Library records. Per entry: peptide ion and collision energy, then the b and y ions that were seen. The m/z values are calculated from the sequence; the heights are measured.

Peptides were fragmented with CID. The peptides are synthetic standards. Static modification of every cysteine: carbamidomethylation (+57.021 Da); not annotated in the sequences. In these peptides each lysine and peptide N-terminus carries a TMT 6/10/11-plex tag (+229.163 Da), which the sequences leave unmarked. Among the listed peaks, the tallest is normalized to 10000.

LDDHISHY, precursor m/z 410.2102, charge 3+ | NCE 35
- 182.081 1700 [y1]
- 319.140 500 [y2]
- 328.661 2300 [y5^2]
- 343.254 300 [b1]
- 355.687 3301 [b4^2]
- 386.175 10000 [y6^2]
- 455.745 600 [b6^2]
- 458.281 6602 [b2]
- 519.256 2300 [y4]
- 524.275 2700 [b7^2]
- 573.308 2200 [b3]
- 710.367 600 [b4]
- 823.451 600 [b5]
- 910.483 400 [b6]

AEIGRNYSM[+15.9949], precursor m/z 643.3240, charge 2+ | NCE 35
- 430.250 6665 [b2]
- 543.334 3333 [b3]
- 560.801 10000 [b8^2]
- 856.398 6665 [y7]

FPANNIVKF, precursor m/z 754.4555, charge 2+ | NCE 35
- 377.239 3899 [b1]
- 474.291 100 [b2]
- 482.295 100 [y6^2]
- 517.813 100 [y7^2]
- 523.344 1899 [y2]
- 545.328 300 [b3]
- 566.340 600 [y8^2]
- 622.413 2000 [y3]
- 659.371 500 [b4]
- 671.916 3799 [b8^2]
- 735.497 600 [y4]
- 773.414 700 [b5]
- 849.540 600 [y5]
- 886.498 1100 [b6]
- 963.582 600 [y6]
- 985.567 1200 [b7]
- 1034.620 400 [y7]
- 1131.672 10000 [y8]

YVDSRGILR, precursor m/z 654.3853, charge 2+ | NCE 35
- 351.224 500 [y6^2]
- 393.234 900 [b1]
- 401.287 100 [y3]
- 425.735 200 [b5^2]
- 454.245 200 [b6^2]
- 458.309 900 [y4]
- 492.302 600 [b2]
- 510.787 400 [b7^2]
- 567.329 1899 [b8^2]
- 607.329 10000 [b3]
- 614.410 800 [y5]
- 694.361 900 [b4]
- 701.442 5400 [y6]
- 816.469 300 [y7]
- 850.462 300 [b5]
- 915.537 300 [y8]
- 1020.568 300 [b7]
- 1133.652 1200 [b8]